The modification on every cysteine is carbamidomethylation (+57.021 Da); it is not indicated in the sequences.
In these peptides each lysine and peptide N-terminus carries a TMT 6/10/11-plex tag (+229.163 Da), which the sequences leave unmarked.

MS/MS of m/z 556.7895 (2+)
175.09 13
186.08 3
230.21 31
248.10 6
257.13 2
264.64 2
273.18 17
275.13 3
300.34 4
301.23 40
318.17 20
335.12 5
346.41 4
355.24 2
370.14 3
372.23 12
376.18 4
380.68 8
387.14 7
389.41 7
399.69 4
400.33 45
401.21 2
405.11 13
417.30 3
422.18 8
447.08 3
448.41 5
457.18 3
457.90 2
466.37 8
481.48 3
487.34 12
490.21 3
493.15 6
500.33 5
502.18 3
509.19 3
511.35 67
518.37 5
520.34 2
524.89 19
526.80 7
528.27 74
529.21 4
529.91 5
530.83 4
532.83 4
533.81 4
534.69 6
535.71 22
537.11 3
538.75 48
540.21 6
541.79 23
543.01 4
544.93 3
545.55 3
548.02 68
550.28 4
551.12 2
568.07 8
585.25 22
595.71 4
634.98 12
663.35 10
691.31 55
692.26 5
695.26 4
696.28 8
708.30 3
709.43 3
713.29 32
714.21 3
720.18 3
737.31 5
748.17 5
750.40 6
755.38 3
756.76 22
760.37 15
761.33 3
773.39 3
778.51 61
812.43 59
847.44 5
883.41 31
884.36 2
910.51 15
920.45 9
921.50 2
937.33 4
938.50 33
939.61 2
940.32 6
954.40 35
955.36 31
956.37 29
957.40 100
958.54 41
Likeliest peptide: AVQYSCR [almost certain]
Mass error: -0.2 ppm
Explained intensity: 50%
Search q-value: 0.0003
Organism: Homo sapiens
Cleavage: one end was not made by the enzyme
Fragment ions: b3 = 528.27; p-H2O 2+ = 548.02; b3-NH3 = 511.35; b5 = 778.51; y6 = 812.43; b4 = 691.31; b2 = 400.33; b1 = 301.23; b6 = 938.50; y5 = 713.29; y4 = 585.25; y2-NH3 = 318.17; a1 = 273.18; b5-H2O = 760.37; a6 = 910.51; y3-NH3 = 405.11; y1 = 175.09; a2 = 372.23; b6-H2O = 920.45; y3 = 422.18; y5-NH3 = 696.28; y2 = 335.12; b4 13C = 692.26; a3 = 500.33; b3 13C = 529.21; y5 13C = 714.21; b2 13C = 401.21; b6 13C = 939.61

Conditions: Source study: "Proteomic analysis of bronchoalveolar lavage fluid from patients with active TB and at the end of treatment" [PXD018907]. The sample is from Homo sapiens. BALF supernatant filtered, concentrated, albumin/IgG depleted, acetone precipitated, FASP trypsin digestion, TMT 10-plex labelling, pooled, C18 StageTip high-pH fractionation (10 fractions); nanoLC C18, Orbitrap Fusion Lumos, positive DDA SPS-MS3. Sample conditions: material: bronchoalveolar lavage fluid supernatant; mixed groups: active TB pretreatment and end of treatment in one TMT set; extract: albumin and IgG depleted, C18 StageTip fractionated peptides; fraction: fraction 3. Enzyme: trypsin. Peptides were fragmented with CID and the spectra were recorded on Orbitrap Fusion Lumos. Fragment m/z values are accurate only to about 0.5.